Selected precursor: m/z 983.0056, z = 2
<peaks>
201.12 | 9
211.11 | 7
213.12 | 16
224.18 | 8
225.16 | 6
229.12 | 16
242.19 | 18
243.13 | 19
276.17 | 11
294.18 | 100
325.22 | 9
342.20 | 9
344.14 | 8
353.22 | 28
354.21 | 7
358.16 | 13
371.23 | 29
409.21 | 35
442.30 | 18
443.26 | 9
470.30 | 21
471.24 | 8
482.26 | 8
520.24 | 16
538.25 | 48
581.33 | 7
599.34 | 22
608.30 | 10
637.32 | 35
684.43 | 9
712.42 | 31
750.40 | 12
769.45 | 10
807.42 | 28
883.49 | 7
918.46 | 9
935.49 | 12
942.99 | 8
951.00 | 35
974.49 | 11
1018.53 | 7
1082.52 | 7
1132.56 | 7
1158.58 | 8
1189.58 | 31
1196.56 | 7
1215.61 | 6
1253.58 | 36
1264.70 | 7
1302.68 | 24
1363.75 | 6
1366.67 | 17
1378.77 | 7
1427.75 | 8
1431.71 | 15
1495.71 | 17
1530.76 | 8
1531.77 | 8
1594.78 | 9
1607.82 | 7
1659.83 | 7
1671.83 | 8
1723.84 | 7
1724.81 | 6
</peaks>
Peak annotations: int. EV-H2O 211.11, b2-H2O 224.18, b2-NH3 225.16, int. EV 229.12, b2 242.19, y2-H2O 276.17, y2 294.18, int. LEV 342.20, b3-H2O 353.22, int. EVE 358.16, b3 371.23, y3 409.21, a4 442.30, b4 470.30, y4-H2O 520.24, y4 538.25, b5-H2O 581.33, b5 599.34, b11²⁺ 608.30, y5 637.32, a6 684.43, b6 712.42, y6 750.40, b7 769.45, y7 807.42, b8 883.49, y8-NH3 918.46, y8 935.49, p-CH4SO²⁺ 951.00, p-NH3²⁺ 974.49, y9 1082.52, y10-CH4SO 1132.56, b10 1158.58, y11-CH4SO 1189.58, y10 1196.56, b11 1215.61, y11 1253.58, y12 1366.67, b13 1427.75, y13-CH4SO 1431.71, y13 1495.71, y14 1594.78, b15-CH4SO 1607.82, y15-CH4SO 1659.83, b15 1671.83, y15 1723.84
Putative IDs:
- KLEVELGNM(+15.99)QGLVEDFK (near certain, 99%)
Calculated monoisotopic mass: 1963.9925 Da | Mass error: +2.1 ppm | Bond coverage: 14 of 16 | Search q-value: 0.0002 | From protein: Keratin, type II cytoskeletal 8 (Krt8, Q10758) | Residues: 160-176 | Species: Rattus norvegicus | Precursor neutral mass: 1963.997 Da | Order taken from the database: K1-L2, F16-K17

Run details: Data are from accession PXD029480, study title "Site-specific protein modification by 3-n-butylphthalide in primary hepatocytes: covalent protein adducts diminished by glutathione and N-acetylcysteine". Taxonomy: Rattus norvegicus. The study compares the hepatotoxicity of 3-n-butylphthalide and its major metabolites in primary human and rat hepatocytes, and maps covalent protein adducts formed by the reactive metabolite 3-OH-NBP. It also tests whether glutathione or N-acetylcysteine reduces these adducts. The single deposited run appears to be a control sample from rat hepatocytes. Peptides were generated by digestion with trypsin. Mass spectrometer: Q Exactive HF-X.